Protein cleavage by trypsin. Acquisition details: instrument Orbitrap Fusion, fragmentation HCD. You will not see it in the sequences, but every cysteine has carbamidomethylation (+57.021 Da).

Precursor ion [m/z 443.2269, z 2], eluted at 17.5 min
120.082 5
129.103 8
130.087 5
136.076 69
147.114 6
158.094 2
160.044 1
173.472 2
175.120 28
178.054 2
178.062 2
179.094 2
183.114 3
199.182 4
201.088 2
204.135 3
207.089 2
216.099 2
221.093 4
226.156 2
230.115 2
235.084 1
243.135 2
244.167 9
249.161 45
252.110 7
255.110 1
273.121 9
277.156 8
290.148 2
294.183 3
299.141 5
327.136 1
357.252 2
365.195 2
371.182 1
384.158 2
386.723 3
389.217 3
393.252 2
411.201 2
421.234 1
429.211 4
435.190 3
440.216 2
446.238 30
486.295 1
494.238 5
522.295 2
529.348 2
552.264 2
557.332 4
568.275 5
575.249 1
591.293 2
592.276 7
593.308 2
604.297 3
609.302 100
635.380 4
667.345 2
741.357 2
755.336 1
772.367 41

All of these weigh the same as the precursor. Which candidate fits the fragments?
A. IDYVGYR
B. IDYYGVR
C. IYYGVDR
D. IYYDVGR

Select C (IYYGVDR). Matched ions (b and y): 2 for A, 2 for B, 8 for C and 6 for D.

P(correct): 99%
Peak assignments:
175.120: y1
290.148: y2
389.217: y3
446.238: y4
609.302: y5
772.367: y6
277.156: b2
440.216: b3
158.094: y1-NH3
273.121: y2-NH3
429.211: y4-NH3
591.293: y5-H2O
592.276: y5-NH3
755.336: y6-NH3
249.161: a2
221.093: internal YG
299.141: internal YY-CO
327.136: internal YY
384.158: internal YYG
435.190: internal YGVD
136.076: Imm-Y